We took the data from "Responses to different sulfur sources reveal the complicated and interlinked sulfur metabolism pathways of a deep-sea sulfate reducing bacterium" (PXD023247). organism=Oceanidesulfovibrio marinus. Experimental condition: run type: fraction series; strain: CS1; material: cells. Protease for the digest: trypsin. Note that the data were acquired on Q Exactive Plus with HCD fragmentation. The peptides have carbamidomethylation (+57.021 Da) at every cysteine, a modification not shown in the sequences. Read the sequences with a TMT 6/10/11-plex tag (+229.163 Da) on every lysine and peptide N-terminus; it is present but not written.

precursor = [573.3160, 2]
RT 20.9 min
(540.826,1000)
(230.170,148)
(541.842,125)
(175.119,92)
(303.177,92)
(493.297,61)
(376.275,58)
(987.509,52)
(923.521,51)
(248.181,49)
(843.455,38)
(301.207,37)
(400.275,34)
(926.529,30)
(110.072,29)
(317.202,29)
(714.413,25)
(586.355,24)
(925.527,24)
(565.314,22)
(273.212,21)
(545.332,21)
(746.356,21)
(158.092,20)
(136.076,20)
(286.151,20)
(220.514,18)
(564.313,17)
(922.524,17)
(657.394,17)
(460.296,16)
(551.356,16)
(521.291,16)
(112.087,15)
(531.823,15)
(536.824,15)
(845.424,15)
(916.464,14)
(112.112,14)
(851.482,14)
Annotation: 175.119 is y1 +R, 303.177 is y2 +Q, 746.356 is y6, 845.424 is y7 +V, 301.207 is b1 +A, 400.275 is b2 +V, 586.355 is b3 +W, 657.394 is b4 +A, 714.413 is b5 +G, 843.455 is b6 +E, 158.092 is y1-NH3, 286.151 is y2-NH3, 273.212 is a1, 564.313 is parent-H2O(2+), 112.087 is imm R-NH3, 230.170 is intact tag
Assignment: AVWAGEQR - confident
Mods: only the fixed ones
Monoisotopic mass: 1144.6192 Da
Intensity explained: 27%
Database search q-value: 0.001
Observed mass: 1144.617 Da